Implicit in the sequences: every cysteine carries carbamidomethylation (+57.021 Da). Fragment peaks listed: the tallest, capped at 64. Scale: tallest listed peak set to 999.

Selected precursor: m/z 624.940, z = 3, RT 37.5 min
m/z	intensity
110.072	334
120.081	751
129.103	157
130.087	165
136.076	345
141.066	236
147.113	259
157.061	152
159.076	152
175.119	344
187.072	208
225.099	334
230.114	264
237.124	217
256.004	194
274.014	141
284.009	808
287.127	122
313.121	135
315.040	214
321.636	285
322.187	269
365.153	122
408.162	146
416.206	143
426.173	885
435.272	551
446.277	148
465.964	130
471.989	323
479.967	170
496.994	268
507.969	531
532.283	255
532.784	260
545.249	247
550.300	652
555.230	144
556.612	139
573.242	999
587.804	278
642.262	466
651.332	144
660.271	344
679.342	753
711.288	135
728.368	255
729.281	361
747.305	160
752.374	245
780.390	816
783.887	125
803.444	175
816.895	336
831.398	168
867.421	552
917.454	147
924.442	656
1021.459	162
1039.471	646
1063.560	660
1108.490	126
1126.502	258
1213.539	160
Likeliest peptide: HSSNFSSSN[Deamidated]GSTEDLFR [firm, 99%]
Modifications: deamidation on N9 | Monoisotopic mass: 1871.7922 Da | Backbone bonds with an ion: 14 of 16 | Organism: Homo sapiens
Matched peaks: 573.242 [b5]; 426.173 [b4]; 780.390 [y6]; 679.342 [y5]; 120.081 [immonium F]; 924.442 [y8]; 550.300 [y4]; 1039.471 [y9]; 867.421 [y7]; 435.272 [y3]; 642.262 [b6-H2O]; 175.119 [y1]; 660.271 [b6]; 225.099 [b2]; 110.072 [immonium H]; 321.636 [b6-H2O++]; 322.187 [y2]; 1126.502 [y10]; 545.249 [a5]; 1021.459 [y9-H2O]; 747.305 [b7]; 1213.539 [y11]; 408.162 [b4-H2O]; 555.230 [b5-H2O]; 1108.490 [y10-H2O]; 287.127 [b5++]; 365.153 [b7-H2O++]

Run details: Material from Homo sapiens was analysed. The method of fragmentation was HCD.